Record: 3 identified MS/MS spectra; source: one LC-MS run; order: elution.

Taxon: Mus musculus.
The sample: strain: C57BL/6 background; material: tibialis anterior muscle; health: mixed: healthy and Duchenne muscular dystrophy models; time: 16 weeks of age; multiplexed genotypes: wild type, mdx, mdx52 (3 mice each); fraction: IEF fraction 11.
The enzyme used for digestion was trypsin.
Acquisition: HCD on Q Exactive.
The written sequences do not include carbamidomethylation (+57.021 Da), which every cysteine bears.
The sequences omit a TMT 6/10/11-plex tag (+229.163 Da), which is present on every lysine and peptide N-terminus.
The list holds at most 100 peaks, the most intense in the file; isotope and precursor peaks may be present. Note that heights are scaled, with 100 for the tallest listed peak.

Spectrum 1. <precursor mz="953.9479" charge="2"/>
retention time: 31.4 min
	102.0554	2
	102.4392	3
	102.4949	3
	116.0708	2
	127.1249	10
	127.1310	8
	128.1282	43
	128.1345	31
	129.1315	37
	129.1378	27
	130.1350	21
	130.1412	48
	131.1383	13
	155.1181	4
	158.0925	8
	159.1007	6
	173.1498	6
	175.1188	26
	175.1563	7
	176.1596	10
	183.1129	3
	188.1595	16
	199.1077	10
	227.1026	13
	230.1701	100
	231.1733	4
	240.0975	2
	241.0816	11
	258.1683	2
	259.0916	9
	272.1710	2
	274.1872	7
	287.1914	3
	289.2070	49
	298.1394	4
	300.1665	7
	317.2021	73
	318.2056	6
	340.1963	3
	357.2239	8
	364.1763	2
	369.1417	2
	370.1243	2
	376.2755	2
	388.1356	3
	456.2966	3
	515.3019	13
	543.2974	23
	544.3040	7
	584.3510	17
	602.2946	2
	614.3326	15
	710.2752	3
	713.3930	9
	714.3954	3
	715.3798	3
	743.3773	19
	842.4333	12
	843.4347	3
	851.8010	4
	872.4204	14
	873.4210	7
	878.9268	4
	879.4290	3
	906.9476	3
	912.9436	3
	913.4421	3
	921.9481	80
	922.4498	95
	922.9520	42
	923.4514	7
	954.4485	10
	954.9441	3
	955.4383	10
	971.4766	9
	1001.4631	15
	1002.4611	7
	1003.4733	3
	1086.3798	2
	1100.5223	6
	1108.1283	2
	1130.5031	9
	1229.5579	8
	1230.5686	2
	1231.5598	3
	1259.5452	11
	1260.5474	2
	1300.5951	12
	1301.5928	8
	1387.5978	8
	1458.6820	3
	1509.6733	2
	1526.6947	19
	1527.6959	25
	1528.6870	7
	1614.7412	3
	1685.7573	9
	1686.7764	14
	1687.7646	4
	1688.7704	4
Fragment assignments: 175.1188 [y(1)], 274.1872 [y(2)], 317.2021 [b(1)], 543.2974 [b(3)], 614.3326 [b(4)], 743.3773 [b(5)], 872.4204 [b(6)], 1001.4631 [b(7)], 1130.5031 [b(8)], 1259.5452 [b(9)], 1387.5978 [b(10)], 158.0925 [y(1)-NH3], 357.2239 [y(3)-CH4SO], 584.3510 [y(5)-CH4SO], 713.3930 [y(6)-CH4SO], 842.4333 [y(7)-CH4SO], 971.4766 [y(8)-CH4SO], 1100.5223 [y(9)-CH4SO], 1229.5579 [y(10)-CH4SO], 1300.5951 [y(11)-CH4SO], 1526.6947 [y(13)-CH4SO], 289.2070 [a(1)], 515.3019 [a(3)], 715.3798 [a(5)], 1231.5598 [a(9)], 921.9481 [p-CH4SO++], 298.1394 [internal-PEA], 370.1243 [internal-EEE-H2O], 388.1356 [internal-EEE], 102.0554 [immonium E], 230.1701 [cleaved tag], 127.1249 [tag reporter], 127.1310 [tag reporter], 128.1282 [tag reporter], 128.1345 [tag reporter], 129.1315 [tag reporter], 129.1378 [tag reporter], 130.1350 [tag reporter], 130.1412 [tag reporter], 131.1383 [tag reporter], 231.1733 [cleaved tag iso1], 318.2056 [b(1) iso1], 544.3040 [b(3) iso1], 714.3954 [y(6)-CH4SO iso1], 843.4347 [y(7)-CH4SO iso1], 873.4210 [b(6) iso1], 922.4498 [p-CH4SO++ iso1], 922.9520 [p-CH4SO++ iso2], 923.4514 [p-CH4SO++ iso3], 1002.4611 [b(7) iso1], 1003.4733 [b(7) iso2], 1230.5686 [y(10)-CH4SO iso1], 1260.5474 [b(9) iso1], 1301.5928 [y(11)-CH4SO iso1], 1527.6959 [y(13)-CH4SO iso1], 1528.6870 [y(13)-CH4SO iso2]
Proposed sequence: SPEAEEEEEQVM(ox)VR
Assignment confidence: very high
Could also be: -
Intensity explained: 82%; Cleavages seen: 11 of 13

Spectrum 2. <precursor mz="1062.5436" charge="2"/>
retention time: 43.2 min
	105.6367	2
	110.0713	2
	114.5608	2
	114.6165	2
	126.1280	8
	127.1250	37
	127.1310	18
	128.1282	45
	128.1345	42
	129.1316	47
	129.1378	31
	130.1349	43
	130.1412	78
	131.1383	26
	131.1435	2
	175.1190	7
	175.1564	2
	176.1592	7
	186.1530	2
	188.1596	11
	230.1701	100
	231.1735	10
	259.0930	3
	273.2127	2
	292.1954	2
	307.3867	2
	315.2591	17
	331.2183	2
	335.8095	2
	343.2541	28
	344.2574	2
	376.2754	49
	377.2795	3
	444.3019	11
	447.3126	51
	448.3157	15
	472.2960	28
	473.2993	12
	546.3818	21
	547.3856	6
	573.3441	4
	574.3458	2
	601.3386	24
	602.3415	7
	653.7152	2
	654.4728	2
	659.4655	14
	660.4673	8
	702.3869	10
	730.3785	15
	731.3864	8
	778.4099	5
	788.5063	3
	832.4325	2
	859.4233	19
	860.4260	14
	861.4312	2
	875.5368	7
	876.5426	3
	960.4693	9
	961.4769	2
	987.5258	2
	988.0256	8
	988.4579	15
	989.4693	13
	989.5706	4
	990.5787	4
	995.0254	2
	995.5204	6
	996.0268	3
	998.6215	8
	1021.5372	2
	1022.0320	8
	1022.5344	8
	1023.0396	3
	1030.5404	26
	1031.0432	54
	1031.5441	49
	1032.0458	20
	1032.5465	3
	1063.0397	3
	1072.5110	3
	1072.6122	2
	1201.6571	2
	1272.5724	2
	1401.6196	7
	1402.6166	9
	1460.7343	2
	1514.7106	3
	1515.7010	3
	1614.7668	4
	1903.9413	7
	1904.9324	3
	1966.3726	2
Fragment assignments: 376.2754 [y(1)], 447.3126 [y(2)], 546.3818 [y(3)], 659.4655 [y(4)], 788.5063 [y(5)], 875.5368 [y(6)], 343.2541 [b(1)], 472.2960 [b(2)], 601.3386 [b(3)], 730.3785 [b(4)], 859.4233 [b(5)], 988.4579 [b(6)], 1072.6122 [y(8)-CH4SO], 1201.6571 [y(9)-CH4SO], 1272.5724 [b(9)-CH4SO], 1401.6196 [b(10)-CH4SO], 1514.7106 [b(11)-CH4SO], 315.2591 [a(1)], 444.3019 [a(2)], 573.3441 [a(3)], 702.3869 [a(4)], 960.4693 [a(6)], 1030.5404 [p-CH4SO++], 259.0930 [internal-EE], 230.1701 [cleaved tag], 126.1280 [tag reporter], 127.1250 [tag reporter], 127.1310 [tag reporter], 128.1282 [tag reporter], 128.1345 [tag reporter], 129.1316 [tag reporter], 129.1378 [tag reporter], 130.1349 [tag reporter], 130.1412 [tag reporter], 131.1383 [tag reporter], 131.1435 [tag reporter], 231.1735 [cleaved tag iso1], 344.2574 [b(1) iso1], 377.2795 [y(1) iso1], 448.3157 [y(2) iso1], 473.2993 [b(2) iso1], 547.3856 [y(3) iso1], 574.3458 [a(3) iso1], 602.3415 [b(3) iso1], 660.4673 [y(4) iso1], 731.3864 [b(4) iso1], 860.4260 [b(5) iso1], 861.4312 [b(5) iso2], 876.5426 [y(6) iso1], 961.4769 [a(6) iso1], 989.4693 [b(6) iso1], 1031.0432 [p-CH4SO++ iso1], 1031.5441 [p-CH4SO++ iso2], 1032.0458 [p-CH4SO++ iso3], 1402.6166 [b(10)-CH4SO iso1], 1515.7010 [b(11)-CH4SO iso1]
Proposed sequence: LEEEEEM(ox)NSELVAK
Assignment confidence: very high
Could also be: -
Intensity explained: 89%; Cleavages seen: 12 of 13

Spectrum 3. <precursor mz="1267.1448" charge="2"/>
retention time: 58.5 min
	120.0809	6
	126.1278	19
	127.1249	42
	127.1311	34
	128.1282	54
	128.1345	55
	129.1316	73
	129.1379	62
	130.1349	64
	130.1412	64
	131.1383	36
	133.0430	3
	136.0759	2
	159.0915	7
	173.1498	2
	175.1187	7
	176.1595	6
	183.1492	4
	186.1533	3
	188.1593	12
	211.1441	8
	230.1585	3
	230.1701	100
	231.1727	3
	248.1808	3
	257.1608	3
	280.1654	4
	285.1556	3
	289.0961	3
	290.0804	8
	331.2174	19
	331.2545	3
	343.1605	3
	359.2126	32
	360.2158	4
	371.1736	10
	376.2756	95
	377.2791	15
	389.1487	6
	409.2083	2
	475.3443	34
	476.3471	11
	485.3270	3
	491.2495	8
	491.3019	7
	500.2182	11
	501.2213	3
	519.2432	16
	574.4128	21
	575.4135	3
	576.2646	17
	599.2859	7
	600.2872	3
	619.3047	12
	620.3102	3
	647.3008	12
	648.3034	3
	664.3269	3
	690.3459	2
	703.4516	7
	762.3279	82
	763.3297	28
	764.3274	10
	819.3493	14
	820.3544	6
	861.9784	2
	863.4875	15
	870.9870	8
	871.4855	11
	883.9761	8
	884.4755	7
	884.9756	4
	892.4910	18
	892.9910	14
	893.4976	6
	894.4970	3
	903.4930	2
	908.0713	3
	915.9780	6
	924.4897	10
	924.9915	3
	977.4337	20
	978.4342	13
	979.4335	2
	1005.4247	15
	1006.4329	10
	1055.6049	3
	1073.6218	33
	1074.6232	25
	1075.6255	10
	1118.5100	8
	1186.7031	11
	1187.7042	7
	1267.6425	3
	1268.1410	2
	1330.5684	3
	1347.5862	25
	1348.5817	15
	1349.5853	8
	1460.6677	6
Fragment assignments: 376.2756 [y(1)], 475.3443 [y(2)], 574.4128 [y(3)], 703.4516 [y(4)], 863.4875 [y(5)], 1073.6218 [y(7)], 1186.7031 [y(8)], 359.2126 [b(1)], 519.2432 [b(2)], 576.2646 [b(3)], 647.3008 [b(4)], 762.3279 [b(5)], 819.3493 [b(6)], 1005.4247 [b(7)], 1118.5100 [b(8)], 1347.5862 [b(10)], 1460.6677 [b(11)], 1055.6049 [y(7)-H2O], 1330.5684 [b(10)-NH3], 331.2174 [a(1)], 491.2495 [a(2)], 619.3047 [a(4)], 977.4337 [a(7)], 183.1492 [internal-IP-CO], 211.1441 [internal-IP], 289.0961 [internal-CGA], 290.0804 [internal-CE], 343.1605 [internal-IND], 371.1736 [internal-PLC], 389.1487 [internal-CEV], 500.2182 [internal-PLCE], 599.2859 [internal-PLCEV], 133.0430 [immonium C(cam)], 159.0915 [immonium W], 230.1701 [cleaved tag], 126.1278 [tag reporter], 127.1249 [tag reporter], 127.1311 [tag reporter], 128.1282 [tag reporter], 128.1345 [tag reporter], 129.1316 [tag reporter], 129.1379 [tag reporter], 130.1349 [tag reporter], 130.1412 [tag reporter], 131.1383 [tag reporter], 231.1727 [cleaved tag iso1], 360.2158 [b(1) iso1], 377.2791 [y(1) iso1], 476.3471 [y(2) iso1], 501.2213 [internal-PLCE iso1], 575.4135 [y(3) iso1], 600.2872 [internal-PLCEV iso1], 620.3102 [a(4) iso1], 648.3034 [b(4) iso1], 763.3297 [b(5) iso1], 764.3274 [b(5) iso2], 820.3544 [b(6) iso1], 978.4342 [a(7) iso1], 979.4335 [a(7) iso2], 1006.4329 [b(7) iso1], 1074.6232 [y(7) iso1], 1075.6255 [y(7) iso2], 1187.7042 [y(8) iso1], 1348.5817 [b(10) iso1], 1349.5853 [b(10) iso2]
Proposed sequence: ECGADGWINDIPLCEVVK
Assignment confidence: very high
Could also be: -
Intensity explained: 88%; Cleavages seen: 15 of 17